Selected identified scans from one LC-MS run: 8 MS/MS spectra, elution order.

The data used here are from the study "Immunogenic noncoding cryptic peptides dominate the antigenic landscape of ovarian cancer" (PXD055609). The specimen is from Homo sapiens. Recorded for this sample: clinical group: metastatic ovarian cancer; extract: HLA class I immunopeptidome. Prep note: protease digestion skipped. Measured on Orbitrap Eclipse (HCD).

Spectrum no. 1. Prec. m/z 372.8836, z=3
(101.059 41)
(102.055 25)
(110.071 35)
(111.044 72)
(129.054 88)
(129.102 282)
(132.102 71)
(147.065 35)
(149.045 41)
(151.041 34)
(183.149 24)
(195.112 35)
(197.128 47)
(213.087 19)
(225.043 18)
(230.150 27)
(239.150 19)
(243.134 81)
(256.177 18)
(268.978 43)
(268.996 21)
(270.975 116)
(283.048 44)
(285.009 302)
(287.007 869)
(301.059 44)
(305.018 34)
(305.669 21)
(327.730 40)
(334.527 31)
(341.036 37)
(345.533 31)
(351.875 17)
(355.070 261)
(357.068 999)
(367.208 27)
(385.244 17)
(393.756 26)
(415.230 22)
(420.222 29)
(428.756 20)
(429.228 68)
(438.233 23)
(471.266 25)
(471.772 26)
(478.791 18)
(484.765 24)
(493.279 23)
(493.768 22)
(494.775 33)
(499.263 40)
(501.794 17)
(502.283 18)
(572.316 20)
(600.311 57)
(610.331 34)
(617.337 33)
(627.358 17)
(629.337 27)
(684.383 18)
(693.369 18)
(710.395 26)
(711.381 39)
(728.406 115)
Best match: KVRNETKEL
Confidence: high
Molecular formula: C47H85N15O16; Calculated monoisotopic mass: 1115.6299 Da; Mass error: -0.8 ppm; Protein: Growth factor receptor-bound protein 10 (GRB10, Q13322); Organism: Homo sapiens; Neutral mass: 1115.629 Da
Ions assigned:
y1 132.102
y8^2+ 494.775
b5 627.358
b6 728.406
b7^2+ 428.756
b8^2+ 493.279
y2-H2O 243.134
b5-NH3 610.331
b5-NH3^2+ 305.669
b6-H2O 710.395
b6-NH3 711.381
b8-NH3^2+ 484.765
precursor-NH3^3+ 367.208
imm(E) 102.055

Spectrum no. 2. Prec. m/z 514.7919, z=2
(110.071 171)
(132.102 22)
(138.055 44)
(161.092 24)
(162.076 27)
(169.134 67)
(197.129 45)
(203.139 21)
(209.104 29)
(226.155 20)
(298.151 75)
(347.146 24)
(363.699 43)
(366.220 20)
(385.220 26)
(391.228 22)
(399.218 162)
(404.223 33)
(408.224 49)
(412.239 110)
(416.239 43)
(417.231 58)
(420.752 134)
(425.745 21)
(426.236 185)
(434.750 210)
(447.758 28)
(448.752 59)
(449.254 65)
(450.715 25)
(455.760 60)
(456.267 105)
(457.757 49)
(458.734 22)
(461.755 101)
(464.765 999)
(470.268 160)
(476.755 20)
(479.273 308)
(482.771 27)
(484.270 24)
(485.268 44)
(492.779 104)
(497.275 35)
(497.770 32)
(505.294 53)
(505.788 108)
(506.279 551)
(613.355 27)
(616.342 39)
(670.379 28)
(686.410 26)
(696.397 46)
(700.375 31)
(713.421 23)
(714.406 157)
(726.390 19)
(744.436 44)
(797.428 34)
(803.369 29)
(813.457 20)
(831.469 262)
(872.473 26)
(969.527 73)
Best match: RVRFATHAA
Confidence: very high
Molecular formula: C45H73N17O11; Calculated monoisotopic mass: 1027.5675 Da; Mass error: +1.7 ppm; Protein: Splicing factor, proline- and glutamine-rich (SFPQ, P23246); Organism: Homo sapiens; Neutral mass: 1027.569 Da
Ions assigned:
y2 161.092
y3 298.151
y8 872.473
b6^2+ 366.220
b7^2+ 434.750
b8^2+ 470.268
b5-NH3 613.355
b6-H2O 713.421
b6-NH3 714.406
b7-H2O^2+ 425.745
b7-NH3^2+ 426.236
b8-NH3^2+ 461.755
precursor-H2O^2+ 505.788
precursor-NH3^2+ 506.279
imm(H) 110.071

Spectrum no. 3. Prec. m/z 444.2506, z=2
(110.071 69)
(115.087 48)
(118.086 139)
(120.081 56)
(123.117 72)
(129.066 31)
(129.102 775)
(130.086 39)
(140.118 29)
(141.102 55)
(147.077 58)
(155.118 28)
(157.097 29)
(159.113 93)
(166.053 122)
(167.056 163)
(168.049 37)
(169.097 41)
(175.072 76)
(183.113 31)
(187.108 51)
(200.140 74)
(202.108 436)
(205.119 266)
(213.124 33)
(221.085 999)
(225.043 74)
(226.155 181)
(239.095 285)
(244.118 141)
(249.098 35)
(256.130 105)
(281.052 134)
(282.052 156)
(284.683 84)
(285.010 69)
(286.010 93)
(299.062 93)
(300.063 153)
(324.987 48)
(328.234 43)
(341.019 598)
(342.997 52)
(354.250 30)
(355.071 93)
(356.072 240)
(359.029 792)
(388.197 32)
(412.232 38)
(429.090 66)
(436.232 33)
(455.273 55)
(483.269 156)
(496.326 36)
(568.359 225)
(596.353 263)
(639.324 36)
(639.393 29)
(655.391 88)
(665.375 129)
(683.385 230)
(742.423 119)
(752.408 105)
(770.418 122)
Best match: APRSAISSV
Confidence: very high
Molecular formula: C37H66N12O13; Calculated monoisotopic mass: 886.4872 Da; Mass error: -0.7 ppm; Protein: Potassium channel subfamily K member 3 (KCNK3, O14649); Organism: Homo sapiens; Neutral mass: 886.487 Da
Ions assigned:
y1 118.086
y2 205.119
b2 169.097
b4 412.232
b5 483.269
b6 596.353
b7 683.385
b8 770.418
y2-H2O 187.108
b7-H2O 665.375
b8-H2O 752.408
a2 141.102
a5 455.273
a6 568.359
a7 655.391
a8 742.423

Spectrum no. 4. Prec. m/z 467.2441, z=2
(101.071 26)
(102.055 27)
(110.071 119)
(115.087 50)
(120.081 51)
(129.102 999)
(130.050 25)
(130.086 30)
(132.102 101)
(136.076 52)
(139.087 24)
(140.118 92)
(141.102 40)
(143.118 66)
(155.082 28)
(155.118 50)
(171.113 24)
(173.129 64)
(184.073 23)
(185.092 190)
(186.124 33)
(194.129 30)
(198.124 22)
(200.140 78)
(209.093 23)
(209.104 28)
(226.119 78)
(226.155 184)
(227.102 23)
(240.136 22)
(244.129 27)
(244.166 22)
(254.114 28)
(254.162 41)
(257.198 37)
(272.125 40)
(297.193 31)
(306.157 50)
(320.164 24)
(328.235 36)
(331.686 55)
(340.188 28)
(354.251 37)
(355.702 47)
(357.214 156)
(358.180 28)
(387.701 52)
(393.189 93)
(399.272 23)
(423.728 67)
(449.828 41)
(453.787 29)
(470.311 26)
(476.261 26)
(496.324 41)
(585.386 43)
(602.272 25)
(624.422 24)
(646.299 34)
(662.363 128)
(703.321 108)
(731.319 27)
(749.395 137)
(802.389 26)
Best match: SPSPAHPQL
Confidence: very high
Molecular formula: C41H64N12O13; Calculated monoisotopic mass: 932.4716 Da; Mass error: +2.2 ppm; Protein: Helicase SRCAP (SRCAP, Q6ZRS2); Organism: Homo sapiens; Neutral mass: 932.474 Da
Ions assigned:
y1 132.102
y3 357.214
y6 662.363
y6^2+ 331.686
y7 749.395
y8^2+ 423.728
b2 185.092
b3 272.125
b8 802.389
y3-NH3 340.188
y4-H2O 476.261
b3-H2O 254.114
a3 244.129
int(PAH) 306.157
int(SPAH) 393.189
imm(Q) 101.071
imm(H) 110.071

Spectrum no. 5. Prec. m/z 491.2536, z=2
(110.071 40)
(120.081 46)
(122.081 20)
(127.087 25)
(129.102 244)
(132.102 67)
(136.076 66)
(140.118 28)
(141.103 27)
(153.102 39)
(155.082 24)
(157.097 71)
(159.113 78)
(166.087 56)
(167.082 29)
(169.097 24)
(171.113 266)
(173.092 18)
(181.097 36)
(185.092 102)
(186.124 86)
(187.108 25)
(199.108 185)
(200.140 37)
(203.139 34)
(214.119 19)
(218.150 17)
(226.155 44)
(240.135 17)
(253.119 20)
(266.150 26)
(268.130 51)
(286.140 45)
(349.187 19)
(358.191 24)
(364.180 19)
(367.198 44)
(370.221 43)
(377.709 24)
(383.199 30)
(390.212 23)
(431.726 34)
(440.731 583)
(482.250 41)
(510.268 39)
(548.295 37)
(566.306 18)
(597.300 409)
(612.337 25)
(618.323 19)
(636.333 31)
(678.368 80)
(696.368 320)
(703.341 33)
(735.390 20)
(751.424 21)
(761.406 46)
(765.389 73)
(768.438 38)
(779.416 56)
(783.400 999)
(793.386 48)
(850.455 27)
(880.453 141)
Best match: TPSVSRTSF
Confidence: very high
Molecular formula: C42H68N12O15; Calculated monoisotopic mass: 980.4927 Da; Mass error: -0.1 ppm; Protein: Keratin, type II cytoskeletal 5 (KRT5, P13647); Organism: Homo sapiens; Neutral mass: 980.493 Da
Ions assigned:
y1 166.087
y2 253.119
y4 510.268
y5 597.300
y6 696.368
y7 783.400
y8 880.453
y8^2+ 440.731
b2 199.108
b3 286.140
y7-H2O 765.389
y7-H2O^2+ 383.199
y8-H2O^2+ 431.726
b2-H2O 181.097
b3-H2O 268.130
b4-H2O 367.198
a2 171.113
precursor-H2O^2+ 482.250
int(PS-CO) 157.097
int(SV-CO) 159.113
int(PS-H2O) 167.082
int(SV-H2O) 169.097
int(PS) 185.092
int(SV) 187.108
imm(F) 120.081

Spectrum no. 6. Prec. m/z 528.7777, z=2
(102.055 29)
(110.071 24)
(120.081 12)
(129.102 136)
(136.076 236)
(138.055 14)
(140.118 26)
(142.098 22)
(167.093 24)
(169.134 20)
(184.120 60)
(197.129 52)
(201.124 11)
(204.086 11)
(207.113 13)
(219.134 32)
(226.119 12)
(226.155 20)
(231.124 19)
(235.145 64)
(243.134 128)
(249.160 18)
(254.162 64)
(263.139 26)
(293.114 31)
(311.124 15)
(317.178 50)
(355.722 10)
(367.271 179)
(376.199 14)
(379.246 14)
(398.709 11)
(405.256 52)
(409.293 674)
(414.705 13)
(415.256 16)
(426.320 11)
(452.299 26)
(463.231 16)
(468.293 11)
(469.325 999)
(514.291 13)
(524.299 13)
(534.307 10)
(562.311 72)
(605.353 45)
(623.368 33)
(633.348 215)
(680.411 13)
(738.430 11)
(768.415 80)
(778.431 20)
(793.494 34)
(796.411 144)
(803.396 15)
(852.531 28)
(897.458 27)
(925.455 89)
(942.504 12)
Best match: RPPPNAYEL
Confidence: very high
Molecular formula: C48H73N13O14; Calculated monoisotopic mass: 1055.5400 Da; Mass error: +0.8 ppm; Protein: Protein arginine N-methyltransferase 5 (PRMT5, O14744); Organism: Homo sapiens; Neutral mass: 1055.541 Da
Ions assigned:
y7 803.396
b2 254.162
b5 562.311
b6 633.348
b6^2+ 317.178
b7 796.411
b7^2+ 398.709
b8 925.455
b8^2+ 463.231
y2-H2O 243.134
a6 605.353
a7 768.415
a8 897.458
imm(E) 102.055
imm(Y) 136.076

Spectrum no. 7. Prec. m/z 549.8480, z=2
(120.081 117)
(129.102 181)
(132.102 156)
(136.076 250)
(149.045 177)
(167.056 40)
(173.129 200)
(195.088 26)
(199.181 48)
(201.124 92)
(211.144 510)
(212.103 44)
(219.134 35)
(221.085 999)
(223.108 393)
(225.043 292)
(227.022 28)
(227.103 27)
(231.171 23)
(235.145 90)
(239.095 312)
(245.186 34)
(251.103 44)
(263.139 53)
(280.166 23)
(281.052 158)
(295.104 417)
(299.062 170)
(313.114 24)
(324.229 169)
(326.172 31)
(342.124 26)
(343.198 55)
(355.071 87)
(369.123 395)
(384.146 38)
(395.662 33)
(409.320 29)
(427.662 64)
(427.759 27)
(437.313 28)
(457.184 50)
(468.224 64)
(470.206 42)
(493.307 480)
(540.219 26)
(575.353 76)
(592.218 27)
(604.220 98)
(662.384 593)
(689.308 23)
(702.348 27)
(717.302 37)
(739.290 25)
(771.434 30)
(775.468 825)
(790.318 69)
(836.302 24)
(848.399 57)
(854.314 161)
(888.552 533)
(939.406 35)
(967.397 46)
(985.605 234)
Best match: IPLISTRVSL
Confidence: very high
Molecular formula: C50H91N13O14; Calculated monoisotopic mass: 1097.6808 Da; Mass error: +0.5 ppm; Protein: Tyrosine-protein kinase ABL1 (ABL1, P00519); Organism: Homo sapiens; Neutral mass: 1097.681 Da
Ions assigned:
y1 132.102
y2 219.134
y5 575.353
y6 662.384
y7 775.468
y8 888.552
y9 985.605
y9^2+ 493.307
b2 211.144
b3 324.229
b4 437.313
y2-H2O 201.124
a4 409.320

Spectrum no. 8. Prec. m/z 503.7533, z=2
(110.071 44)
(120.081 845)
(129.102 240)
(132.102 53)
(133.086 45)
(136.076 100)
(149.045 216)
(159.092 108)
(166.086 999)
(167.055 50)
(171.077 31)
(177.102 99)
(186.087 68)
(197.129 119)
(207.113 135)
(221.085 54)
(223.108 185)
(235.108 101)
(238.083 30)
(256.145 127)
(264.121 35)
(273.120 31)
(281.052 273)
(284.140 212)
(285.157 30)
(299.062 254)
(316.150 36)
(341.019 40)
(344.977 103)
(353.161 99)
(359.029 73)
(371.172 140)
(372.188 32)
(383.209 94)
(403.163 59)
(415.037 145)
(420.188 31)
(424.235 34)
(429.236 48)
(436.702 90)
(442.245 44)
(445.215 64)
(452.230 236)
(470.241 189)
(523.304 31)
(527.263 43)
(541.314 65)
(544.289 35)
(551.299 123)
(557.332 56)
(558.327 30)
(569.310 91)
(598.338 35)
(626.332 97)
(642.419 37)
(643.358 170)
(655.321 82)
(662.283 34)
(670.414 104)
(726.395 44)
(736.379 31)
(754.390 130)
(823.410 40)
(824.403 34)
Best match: VPWSVGQSF
Confidence: very high
Molecular formula: C48H67N11O13; Calculated monoisotopic mass: 1005.4920 Da; Mass error: +0.1 ppm; Protein: Cortactin-binding protein 2 (CTTNBP2, Q8WZ74); Organism: Homo sapiens; Neutral mass: 1005.492 Da
Ions assigned:
y1 166.086
b2 197.129
b3 383.209
b4 470.241
b5 569.310
b6 626.332
b7 754.390
y2-H2O 235.108
y4-H2O 420.188
b4-H2O 452.230
b5-H2O 551.299
b7-H2O 736.379
b8-H2O 823.410
b8-NH3 824.403
a4 442.245
a5 541.314
a6 598.338
a7 726.395
int(GQ) 186.087
int(PW-CO) 256.145
int(GQS) 273.120
int(PW) 284.140
int(VGQ) 285.157
int(PWS-H2O) 353.161
int(PWS) 371.172
int(SVGQ) 372.188
int(PWSVG) 527.263
int(PWSVGQ) 655.321
imm(F) 120.081
imm(W) 159.092